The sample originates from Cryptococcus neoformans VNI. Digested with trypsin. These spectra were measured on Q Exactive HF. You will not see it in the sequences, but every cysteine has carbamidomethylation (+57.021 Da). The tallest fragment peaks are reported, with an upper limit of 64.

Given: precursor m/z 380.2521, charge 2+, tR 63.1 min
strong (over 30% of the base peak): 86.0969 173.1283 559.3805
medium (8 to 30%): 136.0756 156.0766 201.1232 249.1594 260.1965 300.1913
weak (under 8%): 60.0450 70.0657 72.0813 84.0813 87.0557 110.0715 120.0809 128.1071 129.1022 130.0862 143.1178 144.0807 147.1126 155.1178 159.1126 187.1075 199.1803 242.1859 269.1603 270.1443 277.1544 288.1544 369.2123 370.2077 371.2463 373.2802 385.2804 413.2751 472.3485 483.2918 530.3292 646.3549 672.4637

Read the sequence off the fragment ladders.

The precursor is at m/z 380.2521, its charge is 2+, and its neutral mass is 758.490 Da.

y ladder (C-terminus first), start = water + proton (19.018):
y1 147.1126: +128.0948 = K
y2 260.1965: +113.0839 = L/I
y3 373.2802: +113.0837 = L/I
y4 472.3485: +99.0683 = V
y5 559.3805: +87.0320 = S
y6 672.4637: +113.0832 = L/I
From: last y ion; to: whole peptide (MH+); difference: 87.03 = S

b series, N-terminal residue first, counted from a proton (1.007):
b2 201.1232: +200.1159 = a gap that may be L/I + S, or T + V (this step gives no order)
b3 288.1544: +87.0312 = S

Calculated mass 758.490 Da; matched peptide SLSVLLK. The masses do not tell L from I, so that choice is not read from the ladders.

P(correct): 0.99
Peak identities: 173.1283 is a2 | 559.3805 is y5 | 86.0969 is imm. L/I | 201.1232 is b2 | 300.1913 is int(LSV) | 260.1965 is y2 | 129.1022 is y1-H2O | 147.1126 is y1 | 373.2802 is y3 | 60.0450 is a1 | 72.0813 is imm. V | 187.1075 is int(SV) | 84.0813 is imm. K-NH3 | 472.3485 is y4 | 371.2463 is p-H2O^2 | 413.2751 is int(LSVL) | 130.0862 is y1-NH3 | 672.4637 is y6 | 242.1859 is y2-H2O | 159.1126 is int(SV-CO) | 270.1443 is b3-H2O | 369.2123 is b4-H2O | 288.1544 is b3